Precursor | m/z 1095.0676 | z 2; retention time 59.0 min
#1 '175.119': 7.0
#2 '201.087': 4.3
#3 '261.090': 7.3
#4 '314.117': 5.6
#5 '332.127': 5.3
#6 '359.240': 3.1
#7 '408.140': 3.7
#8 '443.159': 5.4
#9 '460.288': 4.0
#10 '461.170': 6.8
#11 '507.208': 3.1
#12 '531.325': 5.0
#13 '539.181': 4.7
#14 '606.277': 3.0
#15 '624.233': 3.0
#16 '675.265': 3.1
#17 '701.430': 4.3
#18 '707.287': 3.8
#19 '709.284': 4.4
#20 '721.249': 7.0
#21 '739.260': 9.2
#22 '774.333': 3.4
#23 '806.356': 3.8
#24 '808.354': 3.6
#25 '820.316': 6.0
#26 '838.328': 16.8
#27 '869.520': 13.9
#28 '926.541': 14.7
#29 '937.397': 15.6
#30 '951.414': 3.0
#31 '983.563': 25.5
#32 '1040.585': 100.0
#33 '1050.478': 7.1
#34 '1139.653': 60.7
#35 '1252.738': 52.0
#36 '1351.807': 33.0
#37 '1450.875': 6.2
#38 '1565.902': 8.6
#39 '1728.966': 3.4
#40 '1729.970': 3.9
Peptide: EAMEYDVVIVGGGPAGLATAIR
ID confidence: 0.99
Elemental formula: C96H157N25O31S | Monoisotopic mass: 2188.1198 Da | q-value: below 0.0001 | Protein: Electron transfer flavoprotein-ubiquinone oxidoreductase (fixC, Q0KC07) | Residues: 14-35 | Protein's organism: Cupriavidus necator | Neutral mass: 2188.121 Da
Annotation: y1 at 175.119, y3 at 359.240, y4 at 460.288, y5 at 531.325, y7 at 701.430, y9 at 869.520, y10 at 926.541, y11 at 983.563, y12 at 1040.585, y13 at 1139.653, y14 at 1252.738, y15 at 1351.807, y16 at 1450.875, y17 at 1565.902, y18 at 1728.966, b2 at 201.087, b3 at 332.127, b4 at 461.170, b5 at 624.233, b6 at 739.260, b7 at 838.328, b8 at 937.397, b9 at 1050.478, b3-H2O at 314.117, b4-H2O at 443.159, b6-H2O at 721.249, b7-H2O at 820.316, internal ME at 261.090, internal EYD at 408.140, internal EYDV at 507.208, internal MEYD at 539.181, y18 iso1 at 1729.970

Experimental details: The sample was obtained from Cupriavidus necator H16. The sample: strain: H16 (DSM 428); genome: GCA_000009285.2; material: whole cells; setting: chemostat steady state; medium: minimal medium, ammonium limitation (fructose carbon source); dilution rate: 0.20 per hour. Digested with trypsin. Acquisition: HCD on Q Exactive HF.